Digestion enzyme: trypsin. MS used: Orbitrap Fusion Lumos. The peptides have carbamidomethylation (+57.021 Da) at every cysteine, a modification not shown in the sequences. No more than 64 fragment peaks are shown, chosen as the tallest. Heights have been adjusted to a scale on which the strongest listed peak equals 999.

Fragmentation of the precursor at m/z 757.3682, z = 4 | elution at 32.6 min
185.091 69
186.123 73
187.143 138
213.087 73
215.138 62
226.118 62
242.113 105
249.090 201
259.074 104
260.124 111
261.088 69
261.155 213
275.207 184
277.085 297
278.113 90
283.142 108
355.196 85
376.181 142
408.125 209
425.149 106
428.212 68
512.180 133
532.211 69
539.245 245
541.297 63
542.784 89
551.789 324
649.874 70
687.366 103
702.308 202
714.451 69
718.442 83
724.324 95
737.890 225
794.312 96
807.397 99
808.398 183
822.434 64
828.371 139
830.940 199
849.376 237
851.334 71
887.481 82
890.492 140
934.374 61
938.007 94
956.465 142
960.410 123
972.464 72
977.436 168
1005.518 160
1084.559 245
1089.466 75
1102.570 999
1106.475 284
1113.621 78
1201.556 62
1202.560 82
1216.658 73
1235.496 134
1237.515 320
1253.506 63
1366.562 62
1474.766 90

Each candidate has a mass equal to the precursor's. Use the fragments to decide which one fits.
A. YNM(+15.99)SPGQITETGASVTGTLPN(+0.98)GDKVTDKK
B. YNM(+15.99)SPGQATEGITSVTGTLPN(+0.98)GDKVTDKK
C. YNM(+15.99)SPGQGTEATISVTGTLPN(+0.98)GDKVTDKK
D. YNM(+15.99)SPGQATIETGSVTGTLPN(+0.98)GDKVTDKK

Option: C; peptide: YNM(+15.99)SPGQGTEATISVTGTLPN(+0.98)GDKVTDKK.

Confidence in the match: almost certain
Ion assignments: {"275.21": "y2 +KK", "718.44": "y6", "890.49": "y8 +GD", "1005.52": "y9 +N(+0.98)", "1102.57": "y10 +P", "551.79": "y10(2+)", "687.37": "y13(2+) +GTL", "1474.77": "y14 +T", "737.89": "y14(2+)", "830.94": "y16(2+) +SV", "887.48": "y17(2+) +I", "938.01": "y18(2+) +T", "278.11": "b2 +YN", "425.15": "b3 +M(+15.99)", "512.18": "b4 +S", "794.31": "b7 +PGQ", "851.33": "b8 +G", "1253.51": "b12", "1084.56": "y10-H2O", "542.78": "y10-H2O(2+)", "261.09": "b2-NH3", "408.13": "b3-NH3", "934.37": "b9-H2O", "1235.50": "b12-H2O", "185.09": "int(SP)", "187.14": "int(TI-CO)", "213.09": "int(PN(+0.98))", "215.14": "int(TI)", "242.11": "int(SPG)", "260.12": "int(TGT)"}